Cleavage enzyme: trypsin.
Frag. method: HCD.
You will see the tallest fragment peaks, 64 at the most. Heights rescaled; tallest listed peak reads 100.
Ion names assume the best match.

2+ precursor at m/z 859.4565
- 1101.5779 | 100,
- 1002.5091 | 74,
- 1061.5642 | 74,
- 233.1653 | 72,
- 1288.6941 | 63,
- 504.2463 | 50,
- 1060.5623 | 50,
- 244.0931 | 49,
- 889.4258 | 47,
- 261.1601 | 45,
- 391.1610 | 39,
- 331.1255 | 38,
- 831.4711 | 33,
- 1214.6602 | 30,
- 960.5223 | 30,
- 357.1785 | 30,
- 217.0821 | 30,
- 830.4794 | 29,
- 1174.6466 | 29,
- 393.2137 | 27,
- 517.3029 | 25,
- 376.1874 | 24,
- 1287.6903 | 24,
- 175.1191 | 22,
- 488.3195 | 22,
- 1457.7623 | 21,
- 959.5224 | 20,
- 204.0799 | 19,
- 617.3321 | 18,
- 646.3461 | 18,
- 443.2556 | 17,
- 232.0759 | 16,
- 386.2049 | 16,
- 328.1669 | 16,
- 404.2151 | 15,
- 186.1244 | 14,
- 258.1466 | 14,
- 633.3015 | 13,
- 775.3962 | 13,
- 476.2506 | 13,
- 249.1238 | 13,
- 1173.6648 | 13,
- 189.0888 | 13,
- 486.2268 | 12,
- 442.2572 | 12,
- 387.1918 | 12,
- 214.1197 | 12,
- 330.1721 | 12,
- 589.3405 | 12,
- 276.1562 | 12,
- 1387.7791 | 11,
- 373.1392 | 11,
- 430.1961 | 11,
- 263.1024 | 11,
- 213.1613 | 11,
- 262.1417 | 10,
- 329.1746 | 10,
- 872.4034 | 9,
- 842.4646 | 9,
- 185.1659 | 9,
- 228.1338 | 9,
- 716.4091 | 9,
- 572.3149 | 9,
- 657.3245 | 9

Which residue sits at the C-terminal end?
Lysine, written K.

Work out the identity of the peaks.
185.1659,internal-IV-28
213.1613,internal-IV
228.1338,internal-LN
233.1653,a2
244.0931,internal-DQ
258.1466,y2-18
261.1601,b2
263.1024,internal-FD
276.1562,y2
357.1785,internal-DQI
373.1392,internal-NEE
376.1874,b3
386.2049,y3-18
387.1918,y3-17
391.1610,internal-FDQ
404.2151,y3
476.2506,a4
486.2268,b4-18
504.2463,b4
517.3029,y4
589.3405,a5
617.3321,b5
646.3461,y5
716.4091,b6
775.3962,y6
872.4034,y7-17
889.4258,y7
1002.5091,y8
1101.5779,y9
1214.6602,y10
1457.7623,y12

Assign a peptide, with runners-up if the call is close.
1) IFDQIVLNEELQEK: 99%